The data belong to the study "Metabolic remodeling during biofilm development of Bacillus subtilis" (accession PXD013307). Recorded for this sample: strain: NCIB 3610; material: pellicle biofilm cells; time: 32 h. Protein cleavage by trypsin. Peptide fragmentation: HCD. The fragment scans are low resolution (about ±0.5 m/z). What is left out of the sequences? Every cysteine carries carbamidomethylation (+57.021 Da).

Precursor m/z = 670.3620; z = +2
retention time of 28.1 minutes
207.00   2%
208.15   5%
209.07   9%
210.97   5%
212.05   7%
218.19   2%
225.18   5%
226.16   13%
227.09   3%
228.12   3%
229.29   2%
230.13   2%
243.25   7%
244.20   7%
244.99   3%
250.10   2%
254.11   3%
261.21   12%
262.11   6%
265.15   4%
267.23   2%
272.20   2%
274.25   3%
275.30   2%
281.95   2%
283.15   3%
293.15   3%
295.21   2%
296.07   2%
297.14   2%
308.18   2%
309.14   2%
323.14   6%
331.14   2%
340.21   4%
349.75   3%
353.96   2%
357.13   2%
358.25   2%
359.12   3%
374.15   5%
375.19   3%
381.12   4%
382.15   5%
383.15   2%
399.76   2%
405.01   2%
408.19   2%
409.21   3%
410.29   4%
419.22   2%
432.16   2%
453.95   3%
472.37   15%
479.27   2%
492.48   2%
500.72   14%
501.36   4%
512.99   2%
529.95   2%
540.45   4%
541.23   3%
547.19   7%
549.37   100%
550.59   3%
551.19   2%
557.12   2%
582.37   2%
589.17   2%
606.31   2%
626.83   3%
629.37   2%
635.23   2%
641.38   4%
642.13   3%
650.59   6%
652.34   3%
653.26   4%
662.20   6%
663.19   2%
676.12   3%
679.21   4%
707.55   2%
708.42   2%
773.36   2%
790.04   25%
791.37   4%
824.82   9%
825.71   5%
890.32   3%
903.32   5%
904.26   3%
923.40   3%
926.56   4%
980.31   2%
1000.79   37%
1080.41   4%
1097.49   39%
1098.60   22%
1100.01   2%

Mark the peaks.
b(2)-H2O+	225.18
b(2)-NH3+	226.16
b(3)-NH3+	323.14
b(3)+	340.21
a(4)+	409.21
y(8)++	500.72
y(4)+	547.19
y(9)++	549.37
y(6)+	790.04
y(8)+	1000.79
y(9)+	1097.49
y(9)+ isotope	1098.60

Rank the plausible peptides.
KNPPINEQMLR 99%